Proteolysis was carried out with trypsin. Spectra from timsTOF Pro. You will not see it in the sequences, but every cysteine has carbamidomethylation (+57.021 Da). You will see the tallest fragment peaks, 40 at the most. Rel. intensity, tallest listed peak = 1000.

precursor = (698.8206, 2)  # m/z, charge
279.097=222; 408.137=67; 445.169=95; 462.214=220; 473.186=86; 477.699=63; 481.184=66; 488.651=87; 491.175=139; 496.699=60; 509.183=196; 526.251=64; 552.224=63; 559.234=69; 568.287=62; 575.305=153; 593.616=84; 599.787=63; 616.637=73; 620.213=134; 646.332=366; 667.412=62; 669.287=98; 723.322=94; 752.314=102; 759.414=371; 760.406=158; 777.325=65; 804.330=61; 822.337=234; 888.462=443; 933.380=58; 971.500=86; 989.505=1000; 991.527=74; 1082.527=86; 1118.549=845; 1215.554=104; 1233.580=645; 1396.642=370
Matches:
  YDETELAIEADK 0.99
Calculated monoisotopic mass: 1395.6406 Da
Intensity explained: 77%
Backbone bonds with an ion: 8 of 11
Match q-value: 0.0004
Interpreted peaks:
m/z 279.097: b2
m/z 408.137: b3
m/z 462.214: y4
m/z 491.175: b4-H2O
m/z 509.183: b4
m/z 575.305: y5
m/z 620.213: b5-H2O
m/z 646.332: y6
m/z 759.414: y7
m/z 804.330: b7-H2O
m/z 822.337: b7
m/z 888.462: y8
m/z 971.500: y9-H2O
m/z 989.505: y9
m/z 1118.549: y10
m/z 1215.554: y11-H2O
m/z 1233.580: y11
m/z 1396.642: parent